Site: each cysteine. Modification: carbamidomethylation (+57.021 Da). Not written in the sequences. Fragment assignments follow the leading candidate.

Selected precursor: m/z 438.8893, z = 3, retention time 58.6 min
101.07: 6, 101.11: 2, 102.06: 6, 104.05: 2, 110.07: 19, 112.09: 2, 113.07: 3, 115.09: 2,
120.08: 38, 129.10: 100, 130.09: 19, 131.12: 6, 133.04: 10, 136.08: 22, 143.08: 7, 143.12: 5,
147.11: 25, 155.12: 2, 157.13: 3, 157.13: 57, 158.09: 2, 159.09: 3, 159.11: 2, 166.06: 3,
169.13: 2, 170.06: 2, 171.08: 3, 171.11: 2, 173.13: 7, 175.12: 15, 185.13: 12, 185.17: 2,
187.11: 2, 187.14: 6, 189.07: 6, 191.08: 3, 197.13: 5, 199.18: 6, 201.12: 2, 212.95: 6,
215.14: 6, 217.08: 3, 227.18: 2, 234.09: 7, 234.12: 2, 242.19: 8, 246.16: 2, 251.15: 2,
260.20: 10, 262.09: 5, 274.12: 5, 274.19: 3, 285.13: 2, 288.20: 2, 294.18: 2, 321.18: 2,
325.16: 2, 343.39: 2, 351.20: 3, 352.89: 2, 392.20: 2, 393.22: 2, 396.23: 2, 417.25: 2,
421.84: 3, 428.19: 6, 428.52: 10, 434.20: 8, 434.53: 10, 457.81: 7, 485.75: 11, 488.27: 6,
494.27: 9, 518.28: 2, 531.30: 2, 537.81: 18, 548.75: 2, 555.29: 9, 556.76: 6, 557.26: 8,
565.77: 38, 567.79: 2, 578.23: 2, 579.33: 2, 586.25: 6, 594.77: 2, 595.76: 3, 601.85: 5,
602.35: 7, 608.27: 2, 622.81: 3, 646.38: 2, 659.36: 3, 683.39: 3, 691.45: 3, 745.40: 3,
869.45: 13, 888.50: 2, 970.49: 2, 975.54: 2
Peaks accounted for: 147.11 -> y1, 294.18 -> y2, 351.20 -> y3, 555.29 -> y5, 683.39 -> y6, 869.45 -> y8, 970.49 -> y9, 485.75 -> y9^2, 565.77 -> y10^2, 185.13 -> b2, 129.10 -> y1-H2O, 130.09 -> y1-NH3, 556.76 -> y10-H2O^2, 557.26 -> y10-NH3^2, 428.19 -> b4-H2O, 157.13 -> a2, 101.11 -> Imm-K, 102.06 -> Imm-E, 120.08 -> Imm-F, 133.04 -> Imm-C(cam)
Peptide: ALCTGEKGFGFK
Assignment confidence: 99%
Precursor error: +1.7 ppm
Explained intensity: 51%
Taxon: Homo sapiens
Precursor neutral mass: 1313.646 Da

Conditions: Sample from Homo sapiens. The digestion used trypsin. Fragmentation type: HCD.